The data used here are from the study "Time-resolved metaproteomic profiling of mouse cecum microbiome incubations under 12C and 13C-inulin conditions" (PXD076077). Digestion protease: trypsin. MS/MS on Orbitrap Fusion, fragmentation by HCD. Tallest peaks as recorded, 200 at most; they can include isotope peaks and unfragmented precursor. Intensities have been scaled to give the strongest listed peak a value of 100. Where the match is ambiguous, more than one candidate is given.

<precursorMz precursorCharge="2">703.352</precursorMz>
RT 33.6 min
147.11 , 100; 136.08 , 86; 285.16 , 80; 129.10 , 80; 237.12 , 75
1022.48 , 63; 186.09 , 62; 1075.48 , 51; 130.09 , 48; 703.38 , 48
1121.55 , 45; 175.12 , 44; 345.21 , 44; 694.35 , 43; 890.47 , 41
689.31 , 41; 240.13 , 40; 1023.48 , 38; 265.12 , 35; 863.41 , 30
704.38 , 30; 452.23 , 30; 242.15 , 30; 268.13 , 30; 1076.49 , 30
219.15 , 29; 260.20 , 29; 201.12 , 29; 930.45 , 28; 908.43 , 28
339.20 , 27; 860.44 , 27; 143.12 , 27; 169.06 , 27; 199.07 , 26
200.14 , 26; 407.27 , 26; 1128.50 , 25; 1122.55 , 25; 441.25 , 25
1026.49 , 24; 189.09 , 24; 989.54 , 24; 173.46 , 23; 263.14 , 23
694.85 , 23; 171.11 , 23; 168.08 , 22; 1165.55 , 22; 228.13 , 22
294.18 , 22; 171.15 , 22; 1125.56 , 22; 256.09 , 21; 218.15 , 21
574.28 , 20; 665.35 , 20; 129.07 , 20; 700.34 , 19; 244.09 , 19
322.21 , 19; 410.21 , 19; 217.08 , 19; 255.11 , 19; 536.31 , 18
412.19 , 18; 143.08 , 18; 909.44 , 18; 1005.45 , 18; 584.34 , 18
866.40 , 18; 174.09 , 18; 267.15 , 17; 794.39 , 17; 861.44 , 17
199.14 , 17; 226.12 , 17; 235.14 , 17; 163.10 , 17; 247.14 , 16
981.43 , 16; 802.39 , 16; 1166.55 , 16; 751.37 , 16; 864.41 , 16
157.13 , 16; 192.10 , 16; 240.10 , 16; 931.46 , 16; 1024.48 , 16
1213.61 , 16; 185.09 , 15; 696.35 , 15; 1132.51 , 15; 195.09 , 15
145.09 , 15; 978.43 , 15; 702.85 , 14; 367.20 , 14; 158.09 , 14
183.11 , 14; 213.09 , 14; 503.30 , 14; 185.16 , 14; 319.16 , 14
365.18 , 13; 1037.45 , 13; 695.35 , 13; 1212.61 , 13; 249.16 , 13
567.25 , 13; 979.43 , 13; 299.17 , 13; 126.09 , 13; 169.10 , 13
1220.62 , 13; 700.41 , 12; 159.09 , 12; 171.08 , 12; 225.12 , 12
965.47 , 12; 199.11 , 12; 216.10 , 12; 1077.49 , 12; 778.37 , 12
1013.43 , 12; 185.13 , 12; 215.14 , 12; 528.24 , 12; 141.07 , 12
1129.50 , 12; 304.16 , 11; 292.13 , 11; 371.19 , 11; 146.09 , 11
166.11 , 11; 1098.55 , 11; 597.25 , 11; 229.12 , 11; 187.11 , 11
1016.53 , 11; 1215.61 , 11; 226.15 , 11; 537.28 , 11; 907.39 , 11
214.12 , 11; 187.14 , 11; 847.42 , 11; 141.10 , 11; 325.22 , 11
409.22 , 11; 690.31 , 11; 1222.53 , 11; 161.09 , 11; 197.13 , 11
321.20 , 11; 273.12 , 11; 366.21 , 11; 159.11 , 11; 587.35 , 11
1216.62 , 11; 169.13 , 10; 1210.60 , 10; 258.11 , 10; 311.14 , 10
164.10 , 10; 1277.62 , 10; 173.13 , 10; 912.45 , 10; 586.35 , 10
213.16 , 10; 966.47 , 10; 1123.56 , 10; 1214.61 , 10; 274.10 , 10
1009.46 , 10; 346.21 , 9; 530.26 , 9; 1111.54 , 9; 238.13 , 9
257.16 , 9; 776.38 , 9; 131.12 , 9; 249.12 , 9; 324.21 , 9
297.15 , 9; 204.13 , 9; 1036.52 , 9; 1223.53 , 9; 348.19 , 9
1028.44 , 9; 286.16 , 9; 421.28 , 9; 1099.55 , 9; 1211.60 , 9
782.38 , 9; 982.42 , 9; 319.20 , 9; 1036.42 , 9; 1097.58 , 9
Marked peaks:
m/z 147.11: y1
m/z 260.20: y2
m/z 407.27: y3
m/z 536.31: y4
m/z 665.35: y5
m/z 794.39: y6
m/z 908.43: y7
m/z 1022.48: y8
m/z 1121.55: y9
m/z 1220.62: y10
m/z 1277.62: y11
m/z 186.09: b2
m/z 285.16: b3
m/z 129.10: y1-18
m/z 130.09: y1-17
m/z 776.38: y6-18
m/z 1005.45: y8-17
m/z 168.08: b2-18
m/z 169.06: b2-17
m/z 267.15: b3-18
m/z 268.13: b3-17
m/z 366.21: b4-18
m/z 367.20: b4-17
m/z 981.43: b9-18
m/z 1128.50: b10-18
m/z 158.09: a2
m/z 257.16: a3
m/z 694.35: prec-18^2
m/z 286.16: b3 isotope
m/z 694.85: prec-18^2 isotope
m/z 695.35: prec-18^2 2nd isotope
m/z 909.44: y7 isotope
m/z 982.42: b9-18 isotope
m/z 1023.48: y8 isotope
m/z 1024.48: y8 2nd isotope
m/z 1122.55: y9 isotope
m/z 1123.56: y9 2nd isotope
m/z 1129.50: b10-18 isotope
Candidate: QGVVNNEEEFIK
P(correct): 99%
Alternative assignments: none
Mods: none
Elemental formula: C61H96N16O22
Monoisotopic mass: 1404.6885 Da
Backbone bonds with an ion: 11 of 11